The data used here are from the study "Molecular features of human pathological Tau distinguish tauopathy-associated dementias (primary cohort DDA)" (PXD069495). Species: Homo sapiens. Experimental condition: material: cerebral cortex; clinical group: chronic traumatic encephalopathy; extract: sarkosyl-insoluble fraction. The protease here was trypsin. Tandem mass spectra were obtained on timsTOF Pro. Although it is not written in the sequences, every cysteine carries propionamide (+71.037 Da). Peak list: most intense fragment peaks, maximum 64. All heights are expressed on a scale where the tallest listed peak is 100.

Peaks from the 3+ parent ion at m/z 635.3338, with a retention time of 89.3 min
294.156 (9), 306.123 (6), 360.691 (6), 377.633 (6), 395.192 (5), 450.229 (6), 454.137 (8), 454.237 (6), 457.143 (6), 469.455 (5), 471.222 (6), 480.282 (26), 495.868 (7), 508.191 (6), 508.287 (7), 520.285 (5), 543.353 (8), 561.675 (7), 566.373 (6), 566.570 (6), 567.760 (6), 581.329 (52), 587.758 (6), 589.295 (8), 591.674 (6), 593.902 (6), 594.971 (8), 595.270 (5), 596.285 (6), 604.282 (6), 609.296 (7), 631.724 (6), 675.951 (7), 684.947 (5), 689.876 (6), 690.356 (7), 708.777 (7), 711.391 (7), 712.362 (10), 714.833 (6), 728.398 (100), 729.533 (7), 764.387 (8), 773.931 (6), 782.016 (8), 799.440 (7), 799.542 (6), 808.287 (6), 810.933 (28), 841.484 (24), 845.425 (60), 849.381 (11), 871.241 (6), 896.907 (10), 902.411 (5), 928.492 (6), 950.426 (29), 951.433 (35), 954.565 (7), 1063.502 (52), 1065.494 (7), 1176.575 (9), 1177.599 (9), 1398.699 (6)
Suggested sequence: TLGVHPDDDLLFTVFSK - 99%
Chemical formula: C88H134N20O27
Error: +3.6 ppm
Matched intensity: 49%
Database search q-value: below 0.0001
Neutral mass: 1902.980 Da
Peak annotations:
  728.398 y6
  845.425 y15^2
  1063.502 b10
  581.329 y5
  950.426 b9
  480.282 y4
  841.484 y7
  1176.575 b11
  294.156 internal-GVH
  508.287 b5
  954.565 y8
  360.691 b7^2